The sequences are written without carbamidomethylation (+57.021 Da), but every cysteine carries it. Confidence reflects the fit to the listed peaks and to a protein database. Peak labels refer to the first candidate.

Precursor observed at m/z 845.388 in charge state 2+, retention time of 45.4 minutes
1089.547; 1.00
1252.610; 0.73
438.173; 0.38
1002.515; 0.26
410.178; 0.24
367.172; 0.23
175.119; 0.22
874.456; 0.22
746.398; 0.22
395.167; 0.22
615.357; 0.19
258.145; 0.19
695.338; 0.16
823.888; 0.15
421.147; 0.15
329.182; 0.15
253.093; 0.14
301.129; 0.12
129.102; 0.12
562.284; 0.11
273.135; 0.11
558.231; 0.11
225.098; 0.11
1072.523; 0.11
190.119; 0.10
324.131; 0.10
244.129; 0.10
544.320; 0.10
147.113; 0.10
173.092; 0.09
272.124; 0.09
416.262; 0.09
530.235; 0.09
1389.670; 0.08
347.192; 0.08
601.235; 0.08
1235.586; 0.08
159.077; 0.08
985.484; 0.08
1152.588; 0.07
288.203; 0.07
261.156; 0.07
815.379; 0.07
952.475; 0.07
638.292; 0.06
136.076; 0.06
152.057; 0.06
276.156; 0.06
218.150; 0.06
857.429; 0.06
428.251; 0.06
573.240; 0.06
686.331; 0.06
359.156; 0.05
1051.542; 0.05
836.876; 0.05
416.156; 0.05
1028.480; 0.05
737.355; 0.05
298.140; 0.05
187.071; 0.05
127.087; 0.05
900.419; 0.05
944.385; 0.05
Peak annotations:
mz,ion
175.119,y1
288.203,y2
416.262,y3
544.320,y4
615.357,y5
746.398,y6
874.456,y7
1002.515,y8
1089.547,y9
1252.610,y10
1389.670,y11
695.338,y11++
438.173,b4
601.235,b5
944.385,b8
857.429,y7-NH3
985.484,y8-NH3
1072.523,y9-NH3
1235.586,y10-NH3
686.331,y11-H2O++
410.178,a4
573.240,a5
836.876,precursor-NH3++
159.077,internal AD-CO
187.071,internal AD
225.098,internal DH-CO
253.093,internal DH
273.135,internal HY-CO
301.129,internal HY
324.131,internal ADH
416.156,internal DHY
136.076,imm. Y
Sequences that fit:
  (+43.01)-AADHYSQQMAQQLR: very strong
Elemental formula: C69H108N24O24S | Intensity explained: 64% | Backbone bonds with an ion: 11 of 13 | Measured neutral mass: 1688.761 Da

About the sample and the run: The specimen is from Homo sapiens. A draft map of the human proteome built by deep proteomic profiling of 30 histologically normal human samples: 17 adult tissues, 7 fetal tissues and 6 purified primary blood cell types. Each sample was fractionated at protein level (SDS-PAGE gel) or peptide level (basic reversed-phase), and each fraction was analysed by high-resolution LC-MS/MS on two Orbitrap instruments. The sample: clinical group: histologically normal; time: adult; material: CD4+ T cells; extract: basic reversed-phase peptide fractionation; method: basic reversed-phase fractionation, LTQ Orbitrap Elite; fraction: 14. Peptides were produced with trypsin as the protease. Peptide fragmentation: HCD.